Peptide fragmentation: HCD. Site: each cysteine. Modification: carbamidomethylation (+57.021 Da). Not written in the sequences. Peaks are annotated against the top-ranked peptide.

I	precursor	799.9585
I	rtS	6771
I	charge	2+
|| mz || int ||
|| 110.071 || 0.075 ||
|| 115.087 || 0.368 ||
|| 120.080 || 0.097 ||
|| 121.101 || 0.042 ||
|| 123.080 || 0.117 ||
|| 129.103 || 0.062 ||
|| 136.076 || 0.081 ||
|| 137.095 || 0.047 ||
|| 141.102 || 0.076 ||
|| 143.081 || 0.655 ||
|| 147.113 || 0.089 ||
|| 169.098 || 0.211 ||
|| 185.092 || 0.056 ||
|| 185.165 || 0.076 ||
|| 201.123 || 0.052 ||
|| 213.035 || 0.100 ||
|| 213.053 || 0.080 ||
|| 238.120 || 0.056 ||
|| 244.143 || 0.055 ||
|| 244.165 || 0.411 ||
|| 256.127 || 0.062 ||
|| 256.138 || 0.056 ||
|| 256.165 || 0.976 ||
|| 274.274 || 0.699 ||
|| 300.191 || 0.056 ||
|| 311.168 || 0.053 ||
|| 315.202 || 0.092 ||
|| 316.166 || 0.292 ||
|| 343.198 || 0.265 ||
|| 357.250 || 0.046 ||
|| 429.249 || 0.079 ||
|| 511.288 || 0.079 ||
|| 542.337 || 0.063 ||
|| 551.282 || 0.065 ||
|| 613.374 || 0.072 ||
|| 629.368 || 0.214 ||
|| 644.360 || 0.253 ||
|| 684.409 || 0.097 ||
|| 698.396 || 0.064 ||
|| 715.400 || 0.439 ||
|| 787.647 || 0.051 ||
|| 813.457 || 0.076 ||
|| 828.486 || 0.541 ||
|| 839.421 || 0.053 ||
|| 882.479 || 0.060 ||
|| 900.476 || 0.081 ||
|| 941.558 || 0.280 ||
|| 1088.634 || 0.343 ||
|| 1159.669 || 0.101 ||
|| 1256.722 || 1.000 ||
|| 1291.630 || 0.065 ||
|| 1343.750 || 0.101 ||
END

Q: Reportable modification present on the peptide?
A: Yes, record carbamylation on the N-terminus.

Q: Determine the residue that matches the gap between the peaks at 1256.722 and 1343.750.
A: Spacing 87.028 -> serine (S), residue mass 87.032.

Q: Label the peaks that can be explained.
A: 115.087 is a1, 120.080 is imm(F), 129.103 is y1-H2O, 141.102 is internal PA-CO, 143.081 is b1, 147.113 is y1, 169.098 is internal PA, 185.092 is internal SP, 201.123 is internal LS, 238.120 is internal SPA-H2O, 244.165 is y2, 256.127 is internal SPA, 256.165 is b2, 315.202 is a3, 316.166 is internal PAF, 343.198 is b3, 357.250 is y3, 429.249 is internal PAFI, 511.288 is b5, 542.337 is internal PAFIL, 613.374 is internal PAFILA, 644.360 is y6, 715.400 is y7, 828.486 is y8, 941.558 is y9, 1088.634 is y10, 1159.669 is y11, 1256.722 is y12, 1343.750 is y13

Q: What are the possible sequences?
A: [Carbamyl]-VLSPAFILAAESLPK (99%)

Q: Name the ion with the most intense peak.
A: The ion at m/z 1256.722 is y12, corresponding to the last 12 residues (PAFILAAESLPK), charge 1+.